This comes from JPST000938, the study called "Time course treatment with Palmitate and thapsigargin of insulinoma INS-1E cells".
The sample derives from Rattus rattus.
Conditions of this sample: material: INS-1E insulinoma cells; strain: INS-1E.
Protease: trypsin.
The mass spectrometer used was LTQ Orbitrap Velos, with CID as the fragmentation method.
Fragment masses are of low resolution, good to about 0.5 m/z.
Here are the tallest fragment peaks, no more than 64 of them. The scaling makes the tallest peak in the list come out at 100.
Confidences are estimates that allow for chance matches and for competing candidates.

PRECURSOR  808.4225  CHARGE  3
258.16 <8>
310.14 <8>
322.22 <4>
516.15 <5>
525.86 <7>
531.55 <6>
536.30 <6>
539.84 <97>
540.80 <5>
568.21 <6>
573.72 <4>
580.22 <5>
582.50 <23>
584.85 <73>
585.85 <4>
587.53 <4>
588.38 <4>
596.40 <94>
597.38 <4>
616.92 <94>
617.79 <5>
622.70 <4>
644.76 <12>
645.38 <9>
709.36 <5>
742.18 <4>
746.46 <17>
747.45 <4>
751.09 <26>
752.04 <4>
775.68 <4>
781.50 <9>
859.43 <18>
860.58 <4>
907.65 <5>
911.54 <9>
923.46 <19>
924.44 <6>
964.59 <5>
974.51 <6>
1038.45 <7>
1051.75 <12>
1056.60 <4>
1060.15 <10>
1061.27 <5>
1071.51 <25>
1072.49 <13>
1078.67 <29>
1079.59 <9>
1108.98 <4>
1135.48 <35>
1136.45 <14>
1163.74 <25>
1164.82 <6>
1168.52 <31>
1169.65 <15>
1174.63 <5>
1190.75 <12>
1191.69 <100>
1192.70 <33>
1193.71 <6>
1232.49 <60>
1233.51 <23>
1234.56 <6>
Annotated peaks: [(322.22, "y2 +M(+15.99)R"), (580.22, "y4 +EE"), (709.36, "y5 +E"), (923.46, "y7 +IT"), (1038.45, "y8 +D"), (1135.48, "y9 +P"), (568.21, "y9 2+"), (1232.49, "y10 +P"), (616.92, "y10 2+"), (907.65, "b5"), (964.59, "b6 +G"), (1078.67, "b7 +N"), (539.84, "b7 2+"), (1191.69, "b8 +L"), (596.40, "b8 2+"), (644.76, "b9 2+ +P"), (751.09, "b11 2+ +PD"), (1051.75, "b16 2+"), (1174.63, "b8-NH3"), (1163.74, "a8"), (924.44, "y7 M+1"), (1079.59, "b7 M+1"), (1136.45, "y9 M+1"), (1192.70, "b8 M+1"), (1233.51, "y10 M+1")]
Likeliest peptide: (+304.21)-SRLFVGNLPPDITEEEM(+15.99)R
Chance of being right: 99%
Modifications: an iTRAQ 8-plex tag on the N-terminus and oxidation on M17
Theoretical neutral mass: 2422.2469 Da
Bond coverage: 10 of 17
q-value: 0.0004
Observed mass: 2422.246 Da
Order taken from the database: S1-V5, I12-T13, M17-R18